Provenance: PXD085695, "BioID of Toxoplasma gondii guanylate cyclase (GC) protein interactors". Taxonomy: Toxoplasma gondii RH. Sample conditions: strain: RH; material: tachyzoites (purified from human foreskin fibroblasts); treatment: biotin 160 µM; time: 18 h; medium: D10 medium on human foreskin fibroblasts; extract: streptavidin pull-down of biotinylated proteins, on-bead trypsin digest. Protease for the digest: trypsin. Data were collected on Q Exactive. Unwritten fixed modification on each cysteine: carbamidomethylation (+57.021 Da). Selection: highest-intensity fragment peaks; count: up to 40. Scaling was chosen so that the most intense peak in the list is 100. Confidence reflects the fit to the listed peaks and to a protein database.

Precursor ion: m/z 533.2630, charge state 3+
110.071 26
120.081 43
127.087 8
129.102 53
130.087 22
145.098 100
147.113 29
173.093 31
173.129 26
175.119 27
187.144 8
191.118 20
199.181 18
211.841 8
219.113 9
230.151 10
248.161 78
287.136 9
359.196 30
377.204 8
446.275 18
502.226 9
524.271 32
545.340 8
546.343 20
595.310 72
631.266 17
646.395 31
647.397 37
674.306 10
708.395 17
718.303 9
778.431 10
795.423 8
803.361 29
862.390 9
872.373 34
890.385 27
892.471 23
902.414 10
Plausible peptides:
* TASREEESIAFETK [secure, 99%]
Formula: C67H108N18O27 | Theoretical neutral mass: 1596.7631 Da | Intensity explained: 69% | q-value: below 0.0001 | From protein: Nuclease and tudor domain-containing protein (BN1205_035920, B9PNS2)
Peak annotations:
* 147.11 = y1
* 248.16 = y2
* 377.20 = y3
* 524.27 = y4
* 595.31 = y5
* 708.40 = y6
* 795.42 = y7
* 173.09 = b2
* 674.31 = b6
* 803.36 = b7
* 890.39 = b8
* 129.10 = y1-H2O
* 130.09 = y1-NH3
* 230.15 = y2-H2O
* 359.20 = y3-H2O
* 872.37 = b8-H2O
* 145.10 = a2
* 862.39 = a8
* 191.12 = int. AF-CO
* 219.11 = int. AF
* 502.23 = int. SREE
* 120.08 = Imm-F
Apparently also in the isolation window: ATNMTVSAIR, 2+, precursor 532.28. Ions: y1 175.12, b3 287.14, y4 446.28, y5 545.34, y6 646.40